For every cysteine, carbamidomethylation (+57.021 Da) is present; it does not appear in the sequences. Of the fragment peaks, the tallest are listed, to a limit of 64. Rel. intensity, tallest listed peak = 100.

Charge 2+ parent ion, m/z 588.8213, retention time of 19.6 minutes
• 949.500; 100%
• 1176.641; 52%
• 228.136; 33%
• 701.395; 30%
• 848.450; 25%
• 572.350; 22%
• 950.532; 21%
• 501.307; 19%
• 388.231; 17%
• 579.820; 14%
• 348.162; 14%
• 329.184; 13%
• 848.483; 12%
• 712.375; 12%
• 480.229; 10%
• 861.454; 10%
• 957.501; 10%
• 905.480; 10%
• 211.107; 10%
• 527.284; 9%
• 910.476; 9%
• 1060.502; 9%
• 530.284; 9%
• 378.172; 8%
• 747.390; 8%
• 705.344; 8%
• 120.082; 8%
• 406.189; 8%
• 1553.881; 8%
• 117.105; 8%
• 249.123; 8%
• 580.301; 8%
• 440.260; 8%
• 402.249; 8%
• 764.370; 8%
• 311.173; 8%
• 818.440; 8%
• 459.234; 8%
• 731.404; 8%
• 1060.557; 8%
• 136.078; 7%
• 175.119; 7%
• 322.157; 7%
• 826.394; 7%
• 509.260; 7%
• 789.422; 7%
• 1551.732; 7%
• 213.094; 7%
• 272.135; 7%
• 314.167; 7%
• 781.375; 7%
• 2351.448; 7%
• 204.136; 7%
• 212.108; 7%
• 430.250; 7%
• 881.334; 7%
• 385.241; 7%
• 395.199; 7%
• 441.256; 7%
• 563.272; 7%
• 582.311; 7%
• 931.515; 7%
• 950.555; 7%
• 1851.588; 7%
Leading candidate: VQTFEAIVNR (confidence 99%)
PTMs: none
Monoisotopic mass: 1175.6299 Da
Explained intensity: 54%
From protein: Leucine carboxyl methyltransferase 1 (TASK_LOCUS3784, A0A0R3W1Y8)
Neutral mass: 1175.628 Da
Explained peaks: {"120.08": "Imm-F", "175.12": "y1", "211.11": "b2-NH3", "228.14": "b2", "249.12": "int TF", "272.14": "y2-NH3", "311.17": "b3-H2O", "329.18": "b3", "388.23": "y3", "501.31": "y4", "530.28": "y9-H2O++", "572.35": "y5", "579.82": "precursor-H2O++", "580.30": "precursor-NH3++", "701.40": "y6", "789.42": "b7", "848.45": "y7", "931.52": "y8-H2O", "949.50": "y8", "1060.56": "y9-NH3", "1176.64": "precursor"}

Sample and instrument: organism=Taenia hydatigena. The protease used was trypsin. Data were collected on TripleTOF 5600.